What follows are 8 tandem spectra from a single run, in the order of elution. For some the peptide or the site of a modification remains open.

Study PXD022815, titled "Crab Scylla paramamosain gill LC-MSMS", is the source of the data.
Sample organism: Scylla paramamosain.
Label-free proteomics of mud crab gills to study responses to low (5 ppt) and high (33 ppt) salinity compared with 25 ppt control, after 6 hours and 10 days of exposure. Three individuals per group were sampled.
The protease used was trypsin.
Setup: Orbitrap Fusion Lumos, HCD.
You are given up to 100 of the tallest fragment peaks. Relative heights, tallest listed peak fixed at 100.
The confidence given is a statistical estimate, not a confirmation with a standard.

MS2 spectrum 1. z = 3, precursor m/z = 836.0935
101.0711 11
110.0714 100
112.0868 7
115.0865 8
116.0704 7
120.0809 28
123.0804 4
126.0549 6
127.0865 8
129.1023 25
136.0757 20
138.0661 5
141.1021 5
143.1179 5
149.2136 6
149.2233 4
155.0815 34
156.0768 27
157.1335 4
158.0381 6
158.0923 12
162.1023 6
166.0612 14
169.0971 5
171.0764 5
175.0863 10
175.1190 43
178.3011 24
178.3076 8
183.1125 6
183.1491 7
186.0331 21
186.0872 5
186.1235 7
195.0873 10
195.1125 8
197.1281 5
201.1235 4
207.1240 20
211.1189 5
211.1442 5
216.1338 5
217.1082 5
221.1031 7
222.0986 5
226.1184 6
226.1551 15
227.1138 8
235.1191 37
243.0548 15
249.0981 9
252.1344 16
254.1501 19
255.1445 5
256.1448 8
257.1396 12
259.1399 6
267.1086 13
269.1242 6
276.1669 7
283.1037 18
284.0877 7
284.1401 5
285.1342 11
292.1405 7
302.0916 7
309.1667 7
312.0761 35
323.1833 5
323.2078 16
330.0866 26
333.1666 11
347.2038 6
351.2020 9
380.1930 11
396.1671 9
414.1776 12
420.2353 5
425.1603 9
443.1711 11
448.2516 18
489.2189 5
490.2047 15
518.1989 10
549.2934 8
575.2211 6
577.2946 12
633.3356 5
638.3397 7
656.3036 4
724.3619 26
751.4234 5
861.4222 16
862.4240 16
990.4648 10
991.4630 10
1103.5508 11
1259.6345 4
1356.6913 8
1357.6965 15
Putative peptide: QGDPHGKFALPPGVLEHFETATR picked at isotope +2
P(correct): 0.98
Labelled peaks:
m/z 110.0714: H immonium
m/z 175.1190: y1+
m/z 120.0809: F immonium
m/z 724.3619: y6+
m/z 254.1501: int(PGV)
m/z 283.1037: b3-H2O+
m/z 448.2516: y4+
m/z 862.4240: y7+ 13C
m/z 861.4222: y7+
m/z 252.1344: int(PPG)
m/z 1357.6965: y12+ 13C
m/z 158.0923: a2+
m/z 414.1776: int(EHF)
m/z 577.2946: y5+
m/z 101.0711: a1+
m/z 380.1930: int(LEH)
m/z 1103.5508: y9+
m/z 518.1989: b5-NH3+
m/z 991.4630: y8+ 13C
m/z 990.4648: y8+
m/z 396.1671: int(EHF-H2O)
m/z 351.2020: int(PPGV)
m/z 1356.6913: y12+
m/z 292.1405: int(PHG)
m/z 638.3397: int(PHGKFA)
m/z 112.0868: R-NH3 immonium
m/z 284.0877: b3-NH3+
m/z 276.1669: y2+
m/z 575.2211: b6-NH3+
m/z 259.1399: y2-NH3+
m/z 347.2038: y3+
m/z 420.2353: int(PHGK)
m/z 323.1833: int(HGK)
m/z 633.3356: int(PGVLEH)
m/z 186.0872: b2+
m/z 1259.6345: y11+

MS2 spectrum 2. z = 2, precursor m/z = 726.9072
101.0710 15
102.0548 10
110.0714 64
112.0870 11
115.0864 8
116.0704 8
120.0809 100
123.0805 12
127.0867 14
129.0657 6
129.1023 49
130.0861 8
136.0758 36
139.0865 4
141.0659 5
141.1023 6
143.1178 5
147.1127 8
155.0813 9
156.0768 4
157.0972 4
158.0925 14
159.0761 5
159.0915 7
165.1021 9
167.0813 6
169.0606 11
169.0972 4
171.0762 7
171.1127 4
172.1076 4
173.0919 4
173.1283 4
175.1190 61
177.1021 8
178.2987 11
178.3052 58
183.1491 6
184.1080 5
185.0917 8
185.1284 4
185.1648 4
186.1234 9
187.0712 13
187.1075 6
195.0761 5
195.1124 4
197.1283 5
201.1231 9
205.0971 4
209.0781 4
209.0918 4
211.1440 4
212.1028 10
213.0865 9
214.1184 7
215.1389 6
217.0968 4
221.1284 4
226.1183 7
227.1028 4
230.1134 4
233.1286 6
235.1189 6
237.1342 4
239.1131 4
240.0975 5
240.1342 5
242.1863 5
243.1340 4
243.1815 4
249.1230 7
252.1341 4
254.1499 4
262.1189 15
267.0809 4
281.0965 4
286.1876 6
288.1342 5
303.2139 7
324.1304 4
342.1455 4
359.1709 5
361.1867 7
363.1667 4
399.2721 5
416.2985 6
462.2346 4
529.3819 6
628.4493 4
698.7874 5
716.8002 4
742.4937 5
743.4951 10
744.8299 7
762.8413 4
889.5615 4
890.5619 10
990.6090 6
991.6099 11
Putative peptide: EGFQTFNVILKR picked at isotope +1
P(correct): 0.99
Labelled peaks:
m/z 120.0809: F immonium
m/z 175.1190: y1+
m/z 101.0710: Q immonium
m/z 158.0925: y1-NH3+
m/z 187.0712: b2+
m/z 169.0606: b2-H2O+
m/z 991.6099: y8+ 13C
m/z 112.0870: R-NH3 immonium
m/z 743.4951: y6+ 13C
m/z 102.0548: a1+
m/z 890.5619: y7+ 13C
m/z 303.2139: y2+
m/z 361.1867: int(FNV)
m/z 416.2985: y3+
m/z 990.6090: y8+
m/z 286.1876: y2-NH3+
m/z 529.3819: y4+
m/z 159.0761: a2+
m/z 742.4937: y6+
m/z 399.2721: y3-NH3+
m/z 628.4493: y5+
m/z 462.2346: int(TFNV)
m/z 363.1667: int(TFN)
m/z 889.5615: y7+

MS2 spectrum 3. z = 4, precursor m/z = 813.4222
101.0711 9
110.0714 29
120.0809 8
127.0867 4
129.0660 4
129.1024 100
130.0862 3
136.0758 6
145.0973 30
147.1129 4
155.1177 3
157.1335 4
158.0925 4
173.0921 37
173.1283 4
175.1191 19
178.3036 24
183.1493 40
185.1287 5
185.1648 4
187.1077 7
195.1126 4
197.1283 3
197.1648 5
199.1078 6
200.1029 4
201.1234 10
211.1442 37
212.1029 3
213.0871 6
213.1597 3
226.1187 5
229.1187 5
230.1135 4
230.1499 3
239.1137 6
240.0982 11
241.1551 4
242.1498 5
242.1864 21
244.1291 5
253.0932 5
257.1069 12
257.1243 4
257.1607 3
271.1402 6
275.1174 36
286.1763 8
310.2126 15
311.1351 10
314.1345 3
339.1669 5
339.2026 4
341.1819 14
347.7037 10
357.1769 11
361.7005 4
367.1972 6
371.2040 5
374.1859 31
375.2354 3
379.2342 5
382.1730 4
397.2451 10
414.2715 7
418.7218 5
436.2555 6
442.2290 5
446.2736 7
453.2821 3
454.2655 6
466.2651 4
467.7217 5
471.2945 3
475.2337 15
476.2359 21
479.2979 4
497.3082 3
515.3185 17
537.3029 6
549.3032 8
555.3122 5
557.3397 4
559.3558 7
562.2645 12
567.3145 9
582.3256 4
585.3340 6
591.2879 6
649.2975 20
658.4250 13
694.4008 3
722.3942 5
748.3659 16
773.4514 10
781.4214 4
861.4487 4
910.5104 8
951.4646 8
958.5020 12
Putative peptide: VDRLTHNDFTLKIDITNNNDHDVLATVR picked at isotope +1
P(correct): 0.90
Labelled peaks:
m/z 110.0714: H immonium
m/z 476.2359: b8++
m/z 175.1191: y1+
m/z 658.4250: y6+
m/z 773.4514: y7+
m/z 951.4646: b8+
m/z 120.0809: F immonium
m/z 910.5104: y8+
m/z 187.1077: a2+
m/z 446.2736: y4+
m/z 559.3558: y5+
m/z 585.3340: b5+
m/z 591.2879: b10-H2O++
m/z 722.3942: b6+
m/z 371.2040: b3+
m/z 418.7218: b7++
m/z 467.7217: b8-NH3++
m/z 361.7005: b6++
m/z 158.0925: y1-NH3+
m/z 557.3397: a5+
m/z 694.4008: a6+
m/z 375.2354: y3+
m/z 257.1607: y2-NH3+

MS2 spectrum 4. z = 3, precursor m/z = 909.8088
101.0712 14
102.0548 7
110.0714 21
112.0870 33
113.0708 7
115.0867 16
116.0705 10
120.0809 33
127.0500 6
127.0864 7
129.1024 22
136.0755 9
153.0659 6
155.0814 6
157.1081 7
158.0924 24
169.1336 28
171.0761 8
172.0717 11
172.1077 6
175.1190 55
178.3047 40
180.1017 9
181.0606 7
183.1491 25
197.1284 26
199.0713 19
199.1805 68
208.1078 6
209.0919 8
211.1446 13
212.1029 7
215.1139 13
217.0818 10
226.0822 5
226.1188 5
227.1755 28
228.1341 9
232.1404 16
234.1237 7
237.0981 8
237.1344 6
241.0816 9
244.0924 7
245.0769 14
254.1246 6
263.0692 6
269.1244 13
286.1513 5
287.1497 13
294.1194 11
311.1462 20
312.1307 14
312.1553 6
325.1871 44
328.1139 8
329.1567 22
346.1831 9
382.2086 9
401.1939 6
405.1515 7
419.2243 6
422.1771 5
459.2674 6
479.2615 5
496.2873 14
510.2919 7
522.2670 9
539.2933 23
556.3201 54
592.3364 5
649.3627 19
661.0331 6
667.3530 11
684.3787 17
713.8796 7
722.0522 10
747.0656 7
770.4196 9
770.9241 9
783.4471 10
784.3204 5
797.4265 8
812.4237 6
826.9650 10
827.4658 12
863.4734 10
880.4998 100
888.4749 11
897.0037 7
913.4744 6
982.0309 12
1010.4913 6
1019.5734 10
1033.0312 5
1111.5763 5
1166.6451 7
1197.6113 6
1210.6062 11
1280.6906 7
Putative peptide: ILM(+15.99)DEEGNRLIENFRPVQPLNGR picked at isotope +1
P(correct): 0.99
Labelled peaks:
m/z 880.4998: y8+
m/z 199.1805: a2+
m/z 175.1190: y1+
m/z 556.3201: y5+
m/z 325.1871: int(PVQ)
m/z 112.0870: R-NH3 immonium
m/z 120.0809: F immonium
m/z 169.1336: int(PV-CO)
m/z 227.1755: b2+
m/z 197.1284: int(PV)
m/z 183.1491: int(PL-CO)
m/z 158.0924: y1-NH3+
m/z 539.2933: y5-NH3+
m/z 329.1567: y3-NH3+
m/z 649.3627: y11++
m/z 684.3787: y6+
m/z 232.1404: y2+
m/z 245.0769: int(DE)
m/z 101.0712: Q immonium
m/z 211.1446: int(PL)
m/z 215.1139: y2-NH3+
m/z 827.4658: y14++ 13C
m/z 982.0309: y17-NH3++
m/z 172.0717: int(GN)
m/z 667.3530: y6-NH3+
m/z 783.4471: y7+
m/z 217.0818: int(DE-CO)
m/z 826.9650: y14++
m/z 1019.5734: y9-NH3+
m/z 863.4734: y8-NH3+
m/z 346.1831: y3+
m/z 770.9241: y13++ 13C
m/z 228.1341: int(VQ)
m/z 382.2086: int(PLNG)
m/z 770.4196: y13++
m/z 102.0548: E immonium
m/z 244.0924: int(EN)
m/z 713.8796: y12++
m/z 157.1081: y1-H2O+
m/z 1166.6451: y10-NH3+
m/z 510.2919: y9-NH3++
m/z 1280.6906: y11-NH3+
m/z 1010.4913: b9-CH4SO+
m/z 263.0692: int(M(+15.99)D)
m/z 459.2674: y4+
m/z 226.0822: int(EN-H2O)
m/z 226.1188: int(QP)
m/z 592.3364: y10++

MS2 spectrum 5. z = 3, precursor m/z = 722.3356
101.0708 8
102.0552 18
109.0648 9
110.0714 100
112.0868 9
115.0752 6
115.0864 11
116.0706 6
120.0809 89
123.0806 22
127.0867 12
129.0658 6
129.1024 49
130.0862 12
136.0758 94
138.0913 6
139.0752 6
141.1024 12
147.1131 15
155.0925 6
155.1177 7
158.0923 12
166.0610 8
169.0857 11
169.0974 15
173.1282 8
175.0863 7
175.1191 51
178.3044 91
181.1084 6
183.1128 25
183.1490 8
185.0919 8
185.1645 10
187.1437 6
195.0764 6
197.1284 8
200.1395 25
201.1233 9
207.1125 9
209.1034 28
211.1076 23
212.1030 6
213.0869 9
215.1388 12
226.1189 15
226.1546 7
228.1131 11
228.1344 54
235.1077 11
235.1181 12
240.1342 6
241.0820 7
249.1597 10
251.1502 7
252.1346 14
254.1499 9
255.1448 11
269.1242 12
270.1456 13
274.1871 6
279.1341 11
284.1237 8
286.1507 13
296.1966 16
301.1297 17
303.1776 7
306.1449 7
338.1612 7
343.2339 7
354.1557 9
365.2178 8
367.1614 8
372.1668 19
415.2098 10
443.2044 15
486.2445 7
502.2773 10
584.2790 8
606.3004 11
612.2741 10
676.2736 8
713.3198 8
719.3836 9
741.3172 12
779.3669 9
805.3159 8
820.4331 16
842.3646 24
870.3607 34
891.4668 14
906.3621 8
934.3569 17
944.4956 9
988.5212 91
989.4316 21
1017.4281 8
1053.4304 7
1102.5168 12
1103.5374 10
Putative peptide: ERM(+15.99)NEEEFIYAAYHAFK picked at isotope +1
P(correct): 0.40
Labelled peaks:
m/z 110.0714: H immonium
m/z 136.0758: Y immonium
m/z 120.0809: F immonium
m/z 129.1024: y1-H2O+
m/z 870.3607: b7-CH4SO+
m/z 183.1128: y3++
m/z 372.1668: int(AYH)
m/z 102.0552: a1+
m/z 934.3569: b7+
m/z 147.1131: y1+
m/z 443.2044: int(AAYH)
m/z 286.1507: b2+
m/z 741.3172: b12-H2O++
m/z 130.0862: y1-NH3+
m/z 269.1242: b2-NH3+
m/z 612.2741: b5-CH4SO+
m/z 502.2773: y4+
m/z 112.0868: R-NH3 immonium
m/z 1017.4281: b8-CH4SO+
m/z 676.2736: b5+
m/z 906.3621: a7+
m/z 365.2178: y3+
m/z 805.3159: b6+
m/z 306.1449: int(YAA)

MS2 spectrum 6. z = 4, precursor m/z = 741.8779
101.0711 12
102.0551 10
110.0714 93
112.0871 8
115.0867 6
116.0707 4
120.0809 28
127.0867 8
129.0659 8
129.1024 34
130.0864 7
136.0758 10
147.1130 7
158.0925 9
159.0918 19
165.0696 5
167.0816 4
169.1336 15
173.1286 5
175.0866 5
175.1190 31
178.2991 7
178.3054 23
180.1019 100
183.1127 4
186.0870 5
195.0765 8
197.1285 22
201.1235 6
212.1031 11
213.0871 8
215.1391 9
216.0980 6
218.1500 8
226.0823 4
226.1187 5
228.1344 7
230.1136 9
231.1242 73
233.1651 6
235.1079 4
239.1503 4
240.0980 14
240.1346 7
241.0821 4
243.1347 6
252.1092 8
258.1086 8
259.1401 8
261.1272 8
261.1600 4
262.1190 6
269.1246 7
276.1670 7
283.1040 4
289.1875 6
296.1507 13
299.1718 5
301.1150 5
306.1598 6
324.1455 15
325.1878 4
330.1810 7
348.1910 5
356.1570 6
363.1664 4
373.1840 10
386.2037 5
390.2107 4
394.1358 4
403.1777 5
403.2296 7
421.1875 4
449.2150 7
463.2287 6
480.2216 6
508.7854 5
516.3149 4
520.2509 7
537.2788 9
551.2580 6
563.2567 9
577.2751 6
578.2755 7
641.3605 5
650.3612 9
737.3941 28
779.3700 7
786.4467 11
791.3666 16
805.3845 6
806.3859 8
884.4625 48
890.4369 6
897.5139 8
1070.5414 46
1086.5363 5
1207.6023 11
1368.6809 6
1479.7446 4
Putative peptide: LM(+15.99)QELNDERLLEQKHWFSLFNTR picked at isotope +1
P(correct): 0.85
Labelled peaks:
m/z 110.0714: H immonium
m/z 884.4625: y7+
m/z 1070.5414: y8+
m/z 175.1190: y1+
m/z 737.3941: y6+
m/z 120.0809: F immonium
m/z 197.1285: b2-CH4SO+
m/z 159.0918: W immonium
m/z 101.0711: Q immonium
m/z 1207.6023: y9+
m/z 373.1840: y3-NH3+
m/z 102.0551: E immonium
m/z 158.0925: y1-NH3+
m/z 650.3612: y5+
m/z 537.2788: y4+
m/z 261.1272: b2+
m/z 259.1401: y2-NH3+
m/z 112.0871: R-NH3 immonium
m/z 806.3859: b13-NH3++
m/z 276.1670: y2+
m/z 330.1810: int(FSL-H2O)
m/z 520.2509: y4-NH3+
m/z 348.1910: int(FSL)
m/z 403.1777: int(WFS-H2O)
m/z 386.2037: int(EQK)
m/z 390.2107: y3+
m/z 363.1664: int(FNT)
m/z 325.1878: b3-CH4SO+
m/z 421.1875: int(WFS)

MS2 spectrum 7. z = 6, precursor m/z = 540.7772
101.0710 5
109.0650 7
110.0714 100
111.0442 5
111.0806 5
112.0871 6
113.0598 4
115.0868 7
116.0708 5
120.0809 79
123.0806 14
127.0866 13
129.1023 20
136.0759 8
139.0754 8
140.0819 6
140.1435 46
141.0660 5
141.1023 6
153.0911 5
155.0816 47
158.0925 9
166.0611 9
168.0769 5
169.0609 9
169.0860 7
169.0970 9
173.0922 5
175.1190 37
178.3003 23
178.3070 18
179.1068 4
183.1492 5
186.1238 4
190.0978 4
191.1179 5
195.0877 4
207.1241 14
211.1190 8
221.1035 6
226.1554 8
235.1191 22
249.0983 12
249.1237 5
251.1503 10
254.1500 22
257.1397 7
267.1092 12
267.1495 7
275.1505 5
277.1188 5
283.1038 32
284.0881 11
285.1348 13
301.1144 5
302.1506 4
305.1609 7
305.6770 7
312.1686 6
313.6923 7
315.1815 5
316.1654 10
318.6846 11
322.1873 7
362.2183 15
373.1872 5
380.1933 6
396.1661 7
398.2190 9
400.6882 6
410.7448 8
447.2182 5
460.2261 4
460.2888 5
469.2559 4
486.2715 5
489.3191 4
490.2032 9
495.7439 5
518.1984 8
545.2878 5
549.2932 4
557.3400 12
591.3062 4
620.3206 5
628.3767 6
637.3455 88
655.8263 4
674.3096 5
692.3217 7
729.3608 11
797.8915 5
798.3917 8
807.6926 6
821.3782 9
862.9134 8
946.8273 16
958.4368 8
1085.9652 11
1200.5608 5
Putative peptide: QGDPHGKFALPPGVLEHFETATRDPAFFR picked at isotope +2
P(correct): 0.90
Labelled peaks:
m/z 110.0714: H immonium
m/z 637.3455: y5+
m/z 120.0809: F immonium
m/z 175.1190: y1+
m/z 283.1038: b3-H2O+
m/z 254.1500: int(PGV)
m/z 729.3608: y12++
m/z 284.0881: b3-NH3+
m/z 316.1654: int(PAF)
m/z 158.0925: a2+
m/z 169.0609: b2-NH3+
m/z 518.1984: b5-NH3+
m/z 798.3917: y13++ 13C
m/z 322.1873: y2+
m/z 305.1609: y2-NH3+
m/z 112.0871: R-NH3 immonium
m/z 380.1933: int(LEH)
m/z 620.3206: y5-NH3+
m/z 797.8915: y13++
m/z 168.0769: b2-H2O+
m/z 101.0710: a1+
m/z 460.2888: int(KFAL)
m/z 301.1144: b3+
m/z 591.3062: y10++
m/z 469.2559: y3+
m/z 655.8263: y11++

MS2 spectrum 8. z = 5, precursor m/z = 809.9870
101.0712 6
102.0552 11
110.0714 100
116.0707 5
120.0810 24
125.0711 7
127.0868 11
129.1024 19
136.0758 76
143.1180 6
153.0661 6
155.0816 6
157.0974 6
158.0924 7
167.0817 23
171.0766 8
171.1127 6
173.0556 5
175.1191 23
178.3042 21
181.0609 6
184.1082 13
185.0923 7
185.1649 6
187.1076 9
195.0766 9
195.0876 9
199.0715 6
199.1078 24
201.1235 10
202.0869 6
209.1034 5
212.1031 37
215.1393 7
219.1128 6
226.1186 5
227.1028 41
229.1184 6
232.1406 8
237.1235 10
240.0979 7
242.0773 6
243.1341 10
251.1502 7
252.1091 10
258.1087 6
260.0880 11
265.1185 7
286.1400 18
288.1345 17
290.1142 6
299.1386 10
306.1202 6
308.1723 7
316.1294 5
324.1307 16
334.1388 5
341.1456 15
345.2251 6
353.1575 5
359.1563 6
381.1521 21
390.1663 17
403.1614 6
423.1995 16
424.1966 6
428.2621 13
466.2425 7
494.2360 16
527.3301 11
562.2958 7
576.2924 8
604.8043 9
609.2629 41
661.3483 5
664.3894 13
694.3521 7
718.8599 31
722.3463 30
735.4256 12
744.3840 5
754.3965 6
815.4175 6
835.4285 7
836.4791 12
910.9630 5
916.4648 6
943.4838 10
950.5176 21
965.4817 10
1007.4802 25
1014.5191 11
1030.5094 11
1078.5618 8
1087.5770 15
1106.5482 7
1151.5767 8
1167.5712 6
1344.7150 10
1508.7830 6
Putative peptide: DAHGIDILGDVIESSTYSPNPEYYGSLHNTAHVM(+15.99)LGR picked at isotope +1
P(correct): 0.85
Labelled peaks:
m/z 110.0714: H immonium
m/z 136.0758: Y immonium
m/z 609.2629: b6+
m/z 722.3463: b7+
m/z 1007.4802: b10+
m/z 175.1191: y1+
m/z 950.5176: y9-CH4SO+
m/z 381.1521: b4+
m/z 286.1400: int(GID)
m/z 390.1663: int(PEY)
m/z 324.1307: b3+
m/z 423.1995: int(HGID)
m/z 494.2360: b5+
m/z 1087.5770: y10-CH4SO+
m/z 341.1456: int(NPE)
m/z 428.2621: y4-CH4SO+
m/z 664.3894: y6-CH4SO+
m/z 836.4791: y8-CH4SO+
m/z 735.4256: y7-CH4SO+
m/z 1014.5191: y9+
m/z 527.3301: y5-CH4SO+
m/z 102.0552: E immonium
m/z 1344.7150: y13-CH4SO+
m/z 1151.5767: y10+
m/z 576.2924: y10++
m/z 232.1406: y2+
m/z 835.4285: b8+
m/z 694.3521: a7+
m/z 1106.5482: b11+
m/z 158.0924: y1-NH3+
m/z 308.1723: int(HGI)
m/z 466.2425: a5+
m/z 424.1966: int(HNTA)
m/z 306.1202: b3-H2O+
m/z 345.2251: y3+
m/z 353.1575: a4+